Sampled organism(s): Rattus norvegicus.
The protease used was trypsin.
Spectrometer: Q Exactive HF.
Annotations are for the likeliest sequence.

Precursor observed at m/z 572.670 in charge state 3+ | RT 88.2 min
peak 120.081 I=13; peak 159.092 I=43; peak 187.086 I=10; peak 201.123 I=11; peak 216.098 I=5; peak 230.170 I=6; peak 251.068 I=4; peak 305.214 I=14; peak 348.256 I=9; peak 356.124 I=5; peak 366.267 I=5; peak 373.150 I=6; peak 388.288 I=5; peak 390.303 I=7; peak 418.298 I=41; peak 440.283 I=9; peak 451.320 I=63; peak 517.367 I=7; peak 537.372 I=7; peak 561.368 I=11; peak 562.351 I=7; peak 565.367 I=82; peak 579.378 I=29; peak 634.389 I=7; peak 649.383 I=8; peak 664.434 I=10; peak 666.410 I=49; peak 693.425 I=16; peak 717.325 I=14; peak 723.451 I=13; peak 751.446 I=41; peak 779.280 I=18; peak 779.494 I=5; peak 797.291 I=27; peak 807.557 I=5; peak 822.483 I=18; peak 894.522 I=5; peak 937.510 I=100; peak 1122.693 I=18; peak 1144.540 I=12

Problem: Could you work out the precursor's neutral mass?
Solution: The value is 1714.988 Da, the product of (m/z − 1.00728) and 3.

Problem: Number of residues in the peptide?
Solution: Residue count: 9.

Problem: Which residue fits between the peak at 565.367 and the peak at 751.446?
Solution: The gap equals 186.079 and corresponds to tryptophan (W), which has a residue mass of 186.079.

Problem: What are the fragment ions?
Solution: 937.510 b5, 565.367 b2, 451.320 y1, 666.410 y3, 159.092 immonium W, 751.446 b3, 418.298 b1, 579.378 y2, 822.483 b4, 305.214 tag ion, 120.081 immonium F, 723.451 a3, 561.368 y2-H2O, 201.123 int LS, 649.383 y3-NH3, 390.303 a1, 562.351 y2-NH3, 537.372 a2, 373.150 int WAD, 894.522 y5, 779.494 y4, 216.098 int SQ

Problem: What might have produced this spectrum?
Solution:
* (+304.21)-LFWADLSQK(+304.21) - almost certain, 99%

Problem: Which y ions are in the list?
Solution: y1, y2, y3, y4 and y5.

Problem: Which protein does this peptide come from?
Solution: Very low-density lipoprotein receptor (Vldlr, P98166), residues 483 to 491.